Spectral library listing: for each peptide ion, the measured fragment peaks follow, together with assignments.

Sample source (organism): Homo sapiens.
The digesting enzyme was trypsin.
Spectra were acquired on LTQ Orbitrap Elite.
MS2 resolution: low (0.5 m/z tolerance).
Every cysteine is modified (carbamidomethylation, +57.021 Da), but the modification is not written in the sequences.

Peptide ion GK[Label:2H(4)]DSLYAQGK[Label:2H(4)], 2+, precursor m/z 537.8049
(529.23,100) prec-18^2 / (481.29,42) / (885.44,35) y8 / (520.29,32) / (521.21,32)
(505.20,22) b5 / (570.23,21) y5 / (506.41,17) / (692.16,15) / (770.39,15) y7
(886.39,14) y8 iso1 / (526.45,14) / (407.14,13) y4 / (423.95,12) / (484.06,11)
(683.38,10) y6 / (432.91,9) / (771.41,8) y7 iso1 / (190.02,8) / (571.46,7)
(736.37,7) / (305.03,7) b3 / (867.41,7) / (608.29,6) / (668.36,5) b6
(887.39,5) / (351.17,5) / (423.29,5) / (739.33,4) b7 / (868.36,4)
(283.04,4) / (864.45,4) / (884.34,3) / (684.40,3) y6 iso1 / (758.39,3)
(719.37,3) / (627.80,3) / (306.22,3) / (208.05,3) y2 / (181.01,3)
(287.06,3) b3-18 / (650.32,3) b6-18 / (924.47,3) b9 / (669.24,3) b6 iso1 / (336.09,3) y3
(737.58,2) / (682.06,2) / (280.96,2) / (323.10,2) / (772.50,2)
(781.33,2) / (264.24,2) / (340.08,2) / (392.16,2) b4 / (268.02,2)
(195.12,2) / (353.10,2) / (633.63,2) / (850.31,2) / (260.36,2)
(925.46,2) b9 iso1 / (240.11,2) / (208.98,2) / (926.47,1)
Confidence: 0.99

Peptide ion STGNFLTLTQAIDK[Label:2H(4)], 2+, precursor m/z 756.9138
(972.19,100) / (893.59,55) y8 / (1006.69,46) y9 / (747.46,42) prec-18^2 / (970.71,39)
(679.58,34) y6 / (887.10,29) / (738.55,28) / (783.90,26) / (743.11,25)
(729.29,25) / (739.51,23) / (686.25,22) / (971.55,20) / (956.21,20)
(792.53,20) y7 / (709.81,19) / (584.20,18) / (773.10,18) / (943.56,18)
(905.44,15) / (942.27,14) / (685.42,13) / (662.93,13) y12^2 / (894.69,12) y8 iso1
(1153.74,12) y10 / (947.08,12) / (829.61,12) / (507.28,11) b5 / (1028.55,11)
(856.89,10) / (869.31,10) / (578.38,10) y5 / (675.25,10) / (654.22,10)
(603.30,10) b6-17 / (625.33,9) / (1007.71,8) y9 iso1 / (620.37,8) b6 / (618.38,7)
(490.18,7) b5-17 / (585.37,7) / (1200.64,7) / (1063.49,7) b10 / (1247.64,7) b12
(1021.96,7) / (266.10,6) y2 / (576.25,6) / (1064.28,6) / (567.63,6)
(472.22,6) / (450.29,6) y4 / (489.27,6) b5-18 / (427.26,5) / (1229.74,5) b12-18
(531.32,5) / (1151.78,5) / (522.55,5) / (1134.81,4) b11 / (360.19,4) b4
(1230.65,4) / (1248.66,4) b12 iso1 / (462.19,4) / (299.21,4)
Confidence: 0.99